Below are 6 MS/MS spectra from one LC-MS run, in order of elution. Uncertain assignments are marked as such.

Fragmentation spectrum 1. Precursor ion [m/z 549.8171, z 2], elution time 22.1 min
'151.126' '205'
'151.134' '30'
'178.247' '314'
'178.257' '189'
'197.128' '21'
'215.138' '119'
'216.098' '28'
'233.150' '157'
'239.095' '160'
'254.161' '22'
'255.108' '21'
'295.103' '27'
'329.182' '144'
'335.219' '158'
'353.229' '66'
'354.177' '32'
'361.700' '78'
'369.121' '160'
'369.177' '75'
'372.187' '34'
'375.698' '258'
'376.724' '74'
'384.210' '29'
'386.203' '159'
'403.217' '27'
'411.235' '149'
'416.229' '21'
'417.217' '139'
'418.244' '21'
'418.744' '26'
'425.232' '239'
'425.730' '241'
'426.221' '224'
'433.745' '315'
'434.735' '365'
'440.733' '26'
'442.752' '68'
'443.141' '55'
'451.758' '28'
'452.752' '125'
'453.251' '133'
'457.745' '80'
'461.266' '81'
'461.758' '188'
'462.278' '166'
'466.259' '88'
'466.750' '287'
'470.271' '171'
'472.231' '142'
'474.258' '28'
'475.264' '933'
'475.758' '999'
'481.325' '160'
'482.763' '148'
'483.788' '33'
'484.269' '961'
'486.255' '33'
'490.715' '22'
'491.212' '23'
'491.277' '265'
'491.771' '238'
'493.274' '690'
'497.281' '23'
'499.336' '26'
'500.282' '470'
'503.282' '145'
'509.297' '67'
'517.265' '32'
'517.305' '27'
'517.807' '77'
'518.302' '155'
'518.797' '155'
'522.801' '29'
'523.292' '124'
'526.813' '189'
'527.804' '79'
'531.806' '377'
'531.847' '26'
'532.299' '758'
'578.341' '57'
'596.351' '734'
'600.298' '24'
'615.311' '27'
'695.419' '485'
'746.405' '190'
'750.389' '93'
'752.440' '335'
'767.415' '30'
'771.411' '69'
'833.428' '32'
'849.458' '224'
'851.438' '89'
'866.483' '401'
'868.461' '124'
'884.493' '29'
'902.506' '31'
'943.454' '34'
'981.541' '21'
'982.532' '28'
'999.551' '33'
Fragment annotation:
197.128	b2
215.138	y2-H2O
233.150	y2
254.161	int PR
335.219	b3-H2O
353.229	b3
425.232	b10-NH3++
425.730	b10-NH3++ M+1
433.745	b10++
442.752	y10-H2O++
451.758	y10++
475.264	b11-H2O++
475.758	b11-NH3++
484.269	b11++
491.277	y11-H2O++
491.771	y11-NH3++
497.281	int PRTAA
500.282	y11++
503.282	y6
578.341	b6-H2O
596.351	b6
746.405	y9
849.458	b10-NH3
866.483	b10
884.493	y10-H2O
902.506	y10
981.541	y11-H2O
982.532	y11-NH3
999.551	y11
Proposed sequence: VPRTAAGGVGTL
ID confidence: 55%
Close rivals: VPRTAAGGGVTL (35%); VPRTAAGVGGTL (5%)
The order of two neighbouring residues is in doubt.

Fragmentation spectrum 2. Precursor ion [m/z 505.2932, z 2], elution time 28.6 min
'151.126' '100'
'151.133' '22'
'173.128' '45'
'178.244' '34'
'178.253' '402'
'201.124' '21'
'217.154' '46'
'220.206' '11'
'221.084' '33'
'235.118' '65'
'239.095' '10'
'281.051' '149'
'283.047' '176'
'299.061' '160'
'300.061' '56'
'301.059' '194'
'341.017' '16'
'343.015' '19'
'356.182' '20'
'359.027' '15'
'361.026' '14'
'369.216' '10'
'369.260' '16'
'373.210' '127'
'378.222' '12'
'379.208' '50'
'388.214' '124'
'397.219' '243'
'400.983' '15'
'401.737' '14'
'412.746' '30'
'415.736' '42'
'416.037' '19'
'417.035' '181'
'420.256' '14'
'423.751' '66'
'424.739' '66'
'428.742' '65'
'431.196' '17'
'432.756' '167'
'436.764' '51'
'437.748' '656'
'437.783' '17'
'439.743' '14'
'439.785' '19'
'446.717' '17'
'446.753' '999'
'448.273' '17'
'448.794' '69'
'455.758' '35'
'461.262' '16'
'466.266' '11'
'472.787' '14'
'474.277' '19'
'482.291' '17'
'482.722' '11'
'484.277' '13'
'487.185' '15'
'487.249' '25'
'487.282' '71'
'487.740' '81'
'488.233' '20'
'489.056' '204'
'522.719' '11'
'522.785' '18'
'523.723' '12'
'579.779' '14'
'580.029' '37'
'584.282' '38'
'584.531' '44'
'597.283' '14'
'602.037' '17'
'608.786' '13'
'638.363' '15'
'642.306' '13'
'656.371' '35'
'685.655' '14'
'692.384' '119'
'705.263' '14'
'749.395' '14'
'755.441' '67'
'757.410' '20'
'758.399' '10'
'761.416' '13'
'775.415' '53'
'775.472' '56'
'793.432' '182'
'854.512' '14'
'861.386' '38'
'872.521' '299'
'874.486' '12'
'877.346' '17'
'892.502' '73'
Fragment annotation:
173.128	int SI-CO
201.124	int SI
217.154	y2
235.118	b2
373.210	b3-H2O
388.214	b7-H2O++
397.219	b7++
436.764	y8++
437.748	b8-H2O++
446.753	b8++
656.371	int PRTSIT
692.384	b6
775.415	b7-H2O
775.472	y7
793.432	b7
854.512	y8-H2O
872.521	y8
874.486	b8-H2O
892.502	b8
Proposed sequence: HPRTSITVV
ID confidence: 99%

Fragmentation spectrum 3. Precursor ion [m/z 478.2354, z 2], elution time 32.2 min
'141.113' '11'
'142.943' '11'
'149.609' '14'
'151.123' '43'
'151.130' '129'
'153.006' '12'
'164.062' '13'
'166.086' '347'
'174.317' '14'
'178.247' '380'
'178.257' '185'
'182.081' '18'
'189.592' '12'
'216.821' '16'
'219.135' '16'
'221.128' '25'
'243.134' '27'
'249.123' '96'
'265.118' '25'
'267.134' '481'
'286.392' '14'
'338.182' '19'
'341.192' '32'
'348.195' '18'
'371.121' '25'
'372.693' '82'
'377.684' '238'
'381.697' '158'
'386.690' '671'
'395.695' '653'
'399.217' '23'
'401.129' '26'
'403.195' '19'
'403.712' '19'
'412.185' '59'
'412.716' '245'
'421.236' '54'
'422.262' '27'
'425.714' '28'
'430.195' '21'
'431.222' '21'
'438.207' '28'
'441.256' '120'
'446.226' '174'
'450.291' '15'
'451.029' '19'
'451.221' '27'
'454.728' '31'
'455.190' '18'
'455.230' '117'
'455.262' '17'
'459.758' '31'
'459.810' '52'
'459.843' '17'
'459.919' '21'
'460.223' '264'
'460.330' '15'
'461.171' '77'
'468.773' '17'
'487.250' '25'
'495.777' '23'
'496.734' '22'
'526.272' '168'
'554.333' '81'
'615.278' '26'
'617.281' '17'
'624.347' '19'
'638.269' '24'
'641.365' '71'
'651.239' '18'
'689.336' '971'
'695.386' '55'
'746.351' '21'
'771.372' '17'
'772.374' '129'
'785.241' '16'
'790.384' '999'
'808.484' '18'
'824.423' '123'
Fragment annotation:
166.086	y1
249.123	y2-H2O
265.118	int YT
267.134	y2
341.192	b3
386.690	b8-H2O++
395.695	b8++
412.185	y3-H2O
425.714	y8-H2O++
430.195	y3
526.272	b6
615.278	y6
689.336	b7
771.372	y7
772.374	b8-H2O
790.384	b8
Proposed sequence: SPRGAGYTF
ID confidence: 98%

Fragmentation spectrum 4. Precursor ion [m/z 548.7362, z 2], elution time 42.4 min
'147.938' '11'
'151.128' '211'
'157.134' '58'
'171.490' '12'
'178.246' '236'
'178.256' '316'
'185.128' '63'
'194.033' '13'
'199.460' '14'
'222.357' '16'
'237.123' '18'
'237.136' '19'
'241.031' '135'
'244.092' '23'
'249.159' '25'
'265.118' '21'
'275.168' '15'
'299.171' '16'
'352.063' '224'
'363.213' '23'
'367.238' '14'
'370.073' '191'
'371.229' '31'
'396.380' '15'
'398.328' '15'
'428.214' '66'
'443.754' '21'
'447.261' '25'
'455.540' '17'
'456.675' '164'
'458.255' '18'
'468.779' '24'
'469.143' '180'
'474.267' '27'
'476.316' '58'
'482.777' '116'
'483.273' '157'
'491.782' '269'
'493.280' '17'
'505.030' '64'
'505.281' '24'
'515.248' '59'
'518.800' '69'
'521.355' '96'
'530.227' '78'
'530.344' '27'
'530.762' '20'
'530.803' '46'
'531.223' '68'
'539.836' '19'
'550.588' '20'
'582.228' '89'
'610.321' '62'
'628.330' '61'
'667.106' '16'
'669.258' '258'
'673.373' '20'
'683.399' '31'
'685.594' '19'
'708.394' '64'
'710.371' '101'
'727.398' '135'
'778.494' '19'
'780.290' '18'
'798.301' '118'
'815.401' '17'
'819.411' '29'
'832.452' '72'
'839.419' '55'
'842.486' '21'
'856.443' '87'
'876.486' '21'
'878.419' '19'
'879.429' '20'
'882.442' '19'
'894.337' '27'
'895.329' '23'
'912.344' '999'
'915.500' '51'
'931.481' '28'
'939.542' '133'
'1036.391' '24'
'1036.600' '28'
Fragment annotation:
157.134	a2
185.128	b2
244.092	int GGE
299.171	b4
428.214	b5
515.248	b6
582.228	y5
669.258	y6
780.290	y7-H2O
798.301	y7
894.337	y9-H2O
912.344	y9
Proposed sequence: ALGGESDM(+15.99)LGM
ID confidence: 80%
Close rivals: ALGGESDMLGM(+15.99) (10%)
These differ only in where the modification sits.

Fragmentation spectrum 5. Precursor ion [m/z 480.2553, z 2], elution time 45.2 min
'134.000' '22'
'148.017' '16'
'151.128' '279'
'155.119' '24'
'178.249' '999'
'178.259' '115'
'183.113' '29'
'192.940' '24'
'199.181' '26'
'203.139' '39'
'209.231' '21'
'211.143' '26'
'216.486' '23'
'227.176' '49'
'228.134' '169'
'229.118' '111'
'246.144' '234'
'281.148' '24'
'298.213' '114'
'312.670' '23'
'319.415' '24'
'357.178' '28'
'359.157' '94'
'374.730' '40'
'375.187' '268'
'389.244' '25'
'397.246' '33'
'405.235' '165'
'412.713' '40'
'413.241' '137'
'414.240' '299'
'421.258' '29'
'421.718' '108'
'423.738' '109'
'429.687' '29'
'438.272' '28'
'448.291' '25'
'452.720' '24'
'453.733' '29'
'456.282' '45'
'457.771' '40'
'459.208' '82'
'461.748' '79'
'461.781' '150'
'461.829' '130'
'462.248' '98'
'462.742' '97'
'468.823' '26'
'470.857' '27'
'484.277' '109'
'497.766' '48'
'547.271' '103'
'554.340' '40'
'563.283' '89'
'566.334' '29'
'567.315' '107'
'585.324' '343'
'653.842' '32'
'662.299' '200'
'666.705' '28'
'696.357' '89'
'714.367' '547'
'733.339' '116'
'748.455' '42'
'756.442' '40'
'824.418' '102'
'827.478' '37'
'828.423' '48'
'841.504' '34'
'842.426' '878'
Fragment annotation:
199.181	a2
227.176	b2
228.134	y2-H2O
229.118	y2-NH3
246.144	y2
298.213	b3
357.178	y3-H2O
359.157	int TEQ
375.187	y3
413.241	b4
456.282	a5
459.208	y4-NH3
484.277	b5
547.271	y5
567.315	b6-H2O
585.324	b6
662.299	y6
696.357	b7-H2O
714.367	b7
733.339	y7
824.418	b8-H2O
842.426	b8
Proposed sequence: ILADATEQV
ID confidence: 99%

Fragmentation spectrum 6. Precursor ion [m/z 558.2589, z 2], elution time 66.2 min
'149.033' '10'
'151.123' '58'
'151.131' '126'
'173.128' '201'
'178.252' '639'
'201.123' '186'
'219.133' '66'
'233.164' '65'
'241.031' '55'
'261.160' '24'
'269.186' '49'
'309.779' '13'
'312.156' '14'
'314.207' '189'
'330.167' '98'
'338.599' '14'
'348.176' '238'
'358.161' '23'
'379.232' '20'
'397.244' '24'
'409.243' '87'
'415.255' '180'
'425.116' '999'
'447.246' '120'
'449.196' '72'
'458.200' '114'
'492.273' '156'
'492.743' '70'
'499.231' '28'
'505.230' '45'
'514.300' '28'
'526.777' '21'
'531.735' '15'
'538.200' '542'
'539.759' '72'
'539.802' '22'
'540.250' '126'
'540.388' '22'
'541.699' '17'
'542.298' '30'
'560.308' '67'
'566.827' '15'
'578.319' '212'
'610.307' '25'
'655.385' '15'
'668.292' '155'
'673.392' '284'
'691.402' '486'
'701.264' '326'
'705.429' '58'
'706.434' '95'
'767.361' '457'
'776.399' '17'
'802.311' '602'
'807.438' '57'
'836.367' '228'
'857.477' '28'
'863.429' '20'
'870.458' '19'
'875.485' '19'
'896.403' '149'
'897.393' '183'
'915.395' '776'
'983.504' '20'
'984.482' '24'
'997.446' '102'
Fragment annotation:
173.128	a2
201.123	b2
219.133	y2
314.207	b3
540.250	y5
802.311	y7
897.393	b8
915.395	y8
Proposed sequence: SIIDM(+15.99)AFCSI
ID confidence: 85%
Close rivals: none of these (15%)
Further peaks fit a co-eluting peptide: FIDEYVETV [z=2] - b2 261.160, y3 348.176, y4 447.246, b4 505.230, y5 610.307, b5 668.292, b6 767.361, b7 896.403, b8 997.446

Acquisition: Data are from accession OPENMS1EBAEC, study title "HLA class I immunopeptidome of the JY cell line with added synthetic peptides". The sample is from Homo sapiens. Recorded for this sample: strain: JY cell line. A protease was not used on the sample before the peptides were measured. Precursors were fragmented using CID.